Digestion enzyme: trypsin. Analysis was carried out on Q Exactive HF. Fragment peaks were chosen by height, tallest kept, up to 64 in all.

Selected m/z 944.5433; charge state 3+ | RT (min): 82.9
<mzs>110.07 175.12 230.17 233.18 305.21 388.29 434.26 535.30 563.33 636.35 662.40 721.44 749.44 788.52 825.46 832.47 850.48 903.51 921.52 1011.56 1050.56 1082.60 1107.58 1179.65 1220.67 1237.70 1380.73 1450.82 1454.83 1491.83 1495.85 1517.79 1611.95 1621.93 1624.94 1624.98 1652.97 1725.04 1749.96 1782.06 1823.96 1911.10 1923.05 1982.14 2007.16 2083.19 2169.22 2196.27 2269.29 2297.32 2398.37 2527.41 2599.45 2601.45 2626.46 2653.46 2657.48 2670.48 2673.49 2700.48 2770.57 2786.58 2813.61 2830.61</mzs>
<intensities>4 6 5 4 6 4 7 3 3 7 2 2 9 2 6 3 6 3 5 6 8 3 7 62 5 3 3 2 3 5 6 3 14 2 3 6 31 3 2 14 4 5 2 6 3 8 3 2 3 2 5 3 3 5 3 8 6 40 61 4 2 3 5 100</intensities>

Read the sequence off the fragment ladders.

The precursor at m/z 944.5433 with charge 3+ has a neutral mass of 2830.608 Da.

y-ion ladder, read starting at the C-terminus, from H2O plus a proton (19.018):
y1 175.12: +156.10 = R
y? 563.33: +388.21 = a gap (residues unknown)
y? 662.40: +99.07 = V
y? 825.46: +163.06 = Y
y? 1011.56: +186.10 = a gap, perhaps S + V
y? 1082.60: +71.04 = A
y? 1179.65: +97.05 = P
y? 1611.95: +432.30 = K(+304.21)
y? 1725.04: +113.09 = L/I
y? 1782.06: +57.02 = G
y? 1911.10: +129.04 = E
y? 1982.14: +71.04 = A
y? 2083.19: +101.05 = T
y? 2196.27: +113.08 = L/I
y? 2297.32: +101.05 = T
y? 2398.37: +101.05 = T
Subtracting the last y ion from MH+: 433.25 = E with the terminal +304.21

Take a proton (1.007) as the start and read the b series from the N-terminus:
b1 434.26: +433.25 = E with the terminal +304.21
b2 535.30: +101.04 = T
b3 636.35: +101.05 = T
b4 749.44: +113.09 = L/I
b5 850.48: +101.04 = T
b6 921.52: +71.04 = A
b7 1050.56: +129.04 = E
b8 1107.58: +57.02 = G
b9 1220.67: +113.09 = L/I
b10 1652.97: +432.30 = K(+304.21)
b? 2007.16: +354.19 = a gap (residues unknown)
b? 2269.29: +262.13 = a gap, perhaps V + Y

Partial sequence: (tmtpro)-ETTLTAEGLK(tmtpro)PA[186.10 Da]YV[388.21 Da]R. Leu and Ile weigh the same, so both are written L.

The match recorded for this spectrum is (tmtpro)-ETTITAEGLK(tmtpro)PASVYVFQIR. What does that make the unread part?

186.10 = SV (calculated 186.100)
388.21 = FQI (calculated 388.211)
The whole peptide comes to 2830.609 Da, against 2830.608 measured.

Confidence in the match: 99%
Assignments: 175.12 [y1] | 305.21 [intact tag] | 434.26 [b1] | 535.30 [b2] | 563.33 [y4] | 636.35 [b3] | 662.40 [y5] | 721.44 [a4] | 749.44 [b4] | 825.46 [y6] | 832.47 [b5-H2O] | 850.48 [b5] | 903.51 [b6-H2O] | 921.52 [b6] | 1011.56 [y8] | 1050.56 [b7] | 1082.60 [y9] | 1107.58 [b8] | 1179.65 [y10] | 1220.67 [b9] | 1611.95 [y11] | 1624.98 [a10] | 1652.97 [b10] | 1725.04 [y12] | 1782.06 [y13] | 1911.10 [y14] | 1982.14 [y15] | 2007.16 [b14] | 2083.19 [y16] | 2196.27 [y17] | 2269.29 [b16] | 2297.32 [y18] | 2398.37 [y19] | 2527.41 [b18-NH3]